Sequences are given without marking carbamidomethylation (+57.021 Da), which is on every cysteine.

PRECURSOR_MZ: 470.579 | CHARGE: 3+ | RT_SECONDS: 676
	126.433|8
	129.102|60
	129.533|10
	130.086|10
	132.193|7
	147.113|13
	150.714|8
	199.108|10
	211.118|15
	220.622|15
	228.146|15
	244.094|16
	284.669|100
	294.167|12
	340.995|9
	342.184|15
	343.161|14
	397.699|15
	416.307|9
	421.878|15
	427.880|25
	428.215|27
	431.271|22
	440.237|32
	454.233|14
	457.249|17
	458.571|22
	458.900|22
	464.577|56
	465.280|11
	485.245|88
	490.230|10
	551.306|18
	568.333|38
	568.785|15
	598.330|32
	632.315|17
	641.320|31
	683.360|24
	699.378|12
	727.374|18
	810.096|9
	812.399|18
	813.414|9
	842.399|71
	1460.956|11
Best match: ARQELEDHRQK, probability 99%
PTMs: none | Formula: C57H96N22O20 | Calculated mass: 1408.7171 Da | Intensity explained: 67% | Source protein: E3 ubiquitin protein ligase (LOC113491748, A0A7E5V8V6) | Order taken from the database: A1-R2, Q3-E4, R9-Q10
Peak annotations: y1-H2O (129.10) | y1-NH3 (130.09) | y1 (147.11) | b2-NH3 (211.12) | b2 (228.15) | y4^2 (284.67) | int HR (294.17) | y5^2 (342.18) | y6-H2O^2 (397.70) | y3 (431.27) | a4 (457.25) | precursor-H2O^3 (464.58) | b4 (485.25) | b8^2 (490.23) | y4-NH3 (551.31) | y4 (568.33) | b5 (598.33) | b10^2 (632.32) | y5 (683.36) | a6 (699.38) | b6 (727.37) | y6 (812.40) | b7 (842.40)

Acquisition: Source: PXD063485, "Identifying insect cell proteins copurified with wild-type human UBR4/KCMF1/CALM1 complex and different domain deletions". The specimen is from Trichoplusia ni. Conditions of this sample: strain: High Five cells; material: purified recombinant human UBR4/KCMF1/CALM1 complex with copurified insect proteins; extract: HisTrap affinity and size-exclusion purification. Proteolysis: trypsin. Fragment spectra were generated by HCD and measured on Orbitrap Exploris 480.